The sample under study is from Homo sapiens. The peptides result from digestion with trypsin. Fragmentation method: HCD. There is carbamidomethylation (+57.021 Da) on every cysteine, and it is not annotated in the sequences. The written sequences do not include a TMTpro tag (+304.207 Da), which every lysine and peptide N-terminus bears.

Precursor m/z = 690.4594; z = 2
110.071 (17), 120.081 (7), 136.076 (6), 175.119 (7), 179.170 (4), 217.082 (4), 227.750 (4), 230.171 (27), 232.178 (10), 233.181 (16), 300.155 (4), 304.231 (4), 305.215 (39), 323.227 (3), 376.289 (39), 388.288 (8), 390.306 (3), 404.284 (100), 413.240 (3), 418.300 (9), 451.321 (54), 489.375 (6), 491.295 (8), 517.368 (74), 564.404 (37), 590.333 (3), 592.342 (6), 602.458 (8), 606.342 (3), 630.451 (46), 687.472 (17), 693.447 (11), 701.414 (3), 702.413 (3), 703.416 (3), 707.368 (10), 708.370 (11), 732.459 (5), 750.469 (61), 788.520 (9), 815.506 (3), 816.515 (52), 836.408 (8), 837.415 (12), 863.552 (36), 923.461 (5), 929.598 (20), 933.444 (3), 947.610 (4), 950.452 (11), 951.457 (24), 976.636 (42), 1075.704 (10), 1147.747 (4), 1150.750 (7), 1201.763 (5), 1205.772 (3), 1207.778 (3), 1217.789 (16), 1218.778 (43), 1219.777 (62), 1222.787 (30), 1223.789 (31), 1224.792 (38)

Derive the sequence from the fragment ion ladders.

Precursor at m/z 690.4594 and 2+, hence neutral mass 1378.904 Da.

y ladder as read from the C-terminus, with water plus a proton (19.018) as the base:
y1 451.321: +432.303 = K(+304.21)
y2 564.404: +113.083 = L/I
y3 693.447: +129.043 = E
y4 750.469: +57.022 = G
y5 863.552: +113.083 = L/I
y6 976.636: +113.084 = L/I
MH+ minus the last y ion: 403.28 = V with the terminal +304.21

The b-ion series, read from the N-terminus, with a start of 1.007 (one proton):
b1 404.284: +403.277 = V with the terminal +304.21
b2 517.368: +113.084 = L/I
b3 630.451: +113.083 = L/I
b4 687.472: +57.021 = G
b5 816.515: +129.043 = E
b6 929.598: +113.083 = L/I
From the last b ion up to MH+ less water: 432.30 = K(+304.21)

Matched peptide: VLLGELK. Calculated mass: 1378.904 Da. The ladders do not distinguish L from I.

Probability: 0.98
Peak assignments:
ion	m/z
internal LGE	300.155
whole tag	305.215
a1	376.289
b1	404.284
internal LLGE	413.240
y1	451.321
a2	489.375
b2	517.368
y2	564.404
a3	602.458
b3	630.451
b4	687.472
y3	693.447
y4-H2O	732.459
y4	750.469
a5	788.520
b5	816.515
y5	863.552
b6	929.598
y6	976.636